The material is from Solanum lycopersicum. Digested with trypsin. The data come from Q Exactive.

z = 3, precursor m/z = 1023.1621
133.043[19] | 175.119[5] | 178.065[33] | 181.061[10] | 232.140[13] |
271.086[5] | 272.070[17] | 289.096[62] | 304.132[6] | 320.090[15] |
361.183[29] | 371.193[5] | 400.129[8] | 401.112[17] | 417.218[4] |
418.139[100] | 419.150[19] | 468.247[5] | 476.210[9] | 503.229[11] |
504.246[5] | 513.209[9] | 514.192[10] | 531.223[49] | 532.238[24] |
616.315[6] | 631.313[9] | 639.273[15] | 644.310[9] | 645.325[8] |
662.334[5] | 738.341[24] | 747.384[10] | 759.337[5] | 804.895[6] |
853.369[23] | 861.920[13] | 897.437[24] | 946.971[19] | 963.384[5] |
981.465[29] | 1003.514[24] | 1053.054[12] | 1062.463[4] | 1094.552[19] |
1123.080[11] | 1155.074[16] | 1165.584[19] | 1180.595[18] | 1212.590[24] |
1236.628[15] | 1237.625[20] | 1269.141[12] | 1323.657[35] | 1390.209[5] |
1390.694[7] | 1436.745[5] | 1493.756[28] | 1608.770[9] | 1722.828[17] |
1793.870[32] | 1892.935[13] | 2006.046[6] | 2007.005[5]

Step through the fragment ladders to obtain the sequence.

A precursor at m/z 1023.1621 with charge 3+ means a neutral mass of 3066.464 Da.

The y ladder begins at 19.018 (water plus a proton) and is read from the C-terminus:
y1 175.119: +156.101 = R
y2 232.140: +57.021 = G
y3 361.183: +129.043 = E
y4 476.210: +115.027 = D
y5 639.273: +163.063 = Y
y6 738.341: +99.068 = V
y7 853.369: +115.028 = D
y8 981.465: +128.096 = K
y9 1094.552: +113.087 = L/I
y10 1165.584: +71.032 = A
y11 1236.628: +71.044 = A
y12 1323.657: +87.029 = S
y13 1436.745: +113.088 = L/I
y14 1493.756: +57.011 = G
y16 1722.828: +229.072 = possibly D + N
y17 1793.870: +71.042 = A
y18 1892.935: +99.065 = V
Between the last y ion and the whole peptide (MH+): 1174.54 = a stretch of undetermined residues

Reading from the N-terminal end, the b series starts at a proton (1.007):
b2 289.096: +288.089 = possibly C(+57.02) + Q
b3 418.139: +129.043 = E
b4 531.223: +113.084 = L/I
b5 644.310: +113.087 = L/I
b6 759.337: +115.027 = D
b8 963.384: +204.047 = possibly G + M(+15.99)
b9 1062.463: +99.079 = V

Across the two ladders, b 1062.463 to the complement of y 1892.935: 113.08 = L/I

Together the steps give {288.089}ELLD{204.047}VLVA{229.072}GLSAALKDVYDEGR, with each open stretch written as its mass. Leu and Ile weigh the same, so both are written L.

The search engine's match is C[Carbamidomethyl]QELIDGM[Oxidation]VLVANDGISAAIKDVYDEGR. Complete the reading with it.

Gap 288.089 -> C[Carbamidomethyl]Q (288.089)
Gap 204.047 -> GM[Oxidation] (204.057)
Gap 229.072 -> ND (229.070)
Calculated mass 3066.464 Da; observed 3066.464 Da.

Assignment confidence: 0.99
Fragment matches: 133.043 (a1); 175.119 (y1); 232.140 (y2); 271.086 (b2-H2O); 272.070 (b2-NH3); 289.096 (b2); 304.132 (int GM[Oxidation]V); 320.090 (int DGM[Oxidation]); 361.183 (y3); 371.193 (int QEL); 400.129 (b3-H2O); 401.112 (b3-NH3); 417.218 (int GM[Oxidation]VL); 418.139 (b3); 476.210 (y4); 503.229 (a4); 513.209 (b4-H2O); 514.192 (b4-NH3); 531.223 (b4); 616.315 (a5); 639.273 (y5); 644.310 (b5); 662.334 (y12(2+)); 738.341 (y6); 747.384 (y14(2+)); 759.337 (b6); 804.895 (y15(2+)); 853.369 (y7); 861.920 (y16(2+)); 897.437 (y17(2+)); 946.971 (y18(2+)); 963.384 (b8); 981.465 (y8); 1003.514 (y19(2+)); 1053.054 (y20(2+)); 1062.463 (b9); 1094.552 (y9); 1123.080 (y22-CH4SO(2+)); 1155.074 (y22(2+)); 1165.584 (y10); 1180.595 (y23-CH4SO(2+)); 1212.590 (y23(2+)); 1236.628 (y11); 1237.625 (y11 13C); 1269.141 (y24(2+)); 1323.657 (y12); 1390.209 (y26(2+)); 1436.745 (y13); 1493.756 (y14); 1722.828 (y16); 1793.870 (y17); 1892.935 (y18)